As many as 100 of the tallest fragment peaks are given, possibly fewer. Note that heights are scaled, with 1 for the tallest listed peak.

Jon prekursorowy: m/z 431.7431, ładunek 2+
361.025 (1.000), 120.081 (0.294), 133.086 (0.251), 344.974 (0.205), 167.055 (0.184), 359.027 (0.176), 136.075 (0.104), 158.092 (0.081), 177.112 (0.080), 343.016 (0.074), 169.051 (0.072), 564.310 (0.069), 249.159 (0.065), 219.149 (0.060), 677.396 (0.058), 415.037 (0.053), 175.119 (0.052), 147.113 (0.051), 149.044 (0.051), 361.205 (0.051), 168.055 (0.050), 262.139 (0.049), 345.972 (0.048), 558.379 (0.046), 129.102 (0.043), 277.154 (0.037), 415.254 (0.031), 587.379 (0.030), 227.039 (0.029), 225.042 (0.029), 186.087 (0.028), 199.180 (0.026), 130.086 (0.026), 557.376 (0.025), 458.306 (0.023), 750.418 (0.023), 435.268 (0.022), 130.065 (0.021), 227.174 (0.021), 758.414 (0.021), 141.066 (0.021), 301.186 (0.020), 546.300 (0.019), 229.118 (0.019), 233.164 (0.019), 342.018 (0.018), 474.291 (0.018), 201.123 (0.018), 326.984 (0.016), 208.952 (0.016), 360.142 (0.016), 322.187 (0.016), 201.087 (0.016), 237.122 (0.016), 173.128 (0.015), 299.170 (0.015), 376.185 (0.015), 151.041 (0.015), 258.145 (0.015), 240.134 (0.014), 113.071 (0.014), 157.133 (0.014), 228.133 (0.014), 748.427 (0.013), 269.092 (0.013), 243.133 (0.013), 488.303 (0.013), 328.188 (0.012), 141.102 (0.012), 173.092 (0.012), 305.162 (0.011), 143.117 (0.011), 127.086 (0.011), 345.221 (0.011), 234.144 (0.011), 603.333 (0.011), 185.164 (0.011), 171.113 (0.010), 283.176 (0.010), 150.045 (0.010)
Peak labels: y1 (175.12); y2 (322.19); y3 (435.27); y4 (564.31); y5 (677.40); y6 (748.43); b2 (186.09); b3 (299.17); y2-17 (305.16); y4-18 (546.30); a2 (158.09); immonium F (120.08)
Proposed peptide: NAIELFR
How sure: very strong
Competing matches: -
Chemical formula: C39H63N11O11
Theoretical neutral mass: 861.4709 Da
Precursor mass error: +0.9 ppm
Cleavages seen: 6 of 6
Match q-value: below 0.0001
Precursor neutral mass: 861.472 Da
Stretches of unproven order: none

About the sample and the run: enzyme=trypsin. Spectra were acquired by HCD fragmentation; the instrument was Q Exactive.